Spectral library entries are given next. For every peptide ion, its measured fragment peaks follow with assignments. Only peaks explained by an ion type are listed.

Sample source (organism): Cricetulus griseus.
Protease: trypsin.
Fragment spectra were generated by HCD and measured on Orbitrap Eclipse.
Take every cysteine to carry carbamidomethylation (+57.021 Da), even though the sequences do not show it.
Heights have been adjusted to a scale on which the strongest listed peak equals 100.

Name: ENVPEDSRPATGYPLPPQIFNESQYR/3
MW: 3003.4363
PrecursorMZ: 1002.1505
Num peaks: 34
226.082 11 b2-H2O+
244.092 23 b2+
323.172 3 PPQ internal
325.150 2 b3-H2O+
343.161 6 b3+
436.254 3 LPPQ internal
553.273 3 y4+
641.312 8 y10++
681.331 2 y11-NH3++
689.839 100 y11++
708.821 2 b13++
757.349 3 b14++
794.907 2 y13++
796.363 3 y6+
927.419 2 b8+
943.430 9 y7+
1056.503 5 y8+
1161.077 3 y20++
1184.569 3 y9+
1218.598 2 y21++
1235.551 2 b12-H2O+
1253.582 2 b12+
1281.620 16 y10+
1331.652 26 y23++
1378.676 39 y11+
1388.646 2 a13+
1398.634 4 b13-H2O+
1399.617 3 b13-NH3+
1416.640 11 b13+
1491.757 2 y12+
1588.820 4 y13+
1598.783 9 a15+
1608.767 5 b15-H2O+
1626.774 29 b15+
Reliability: 0.99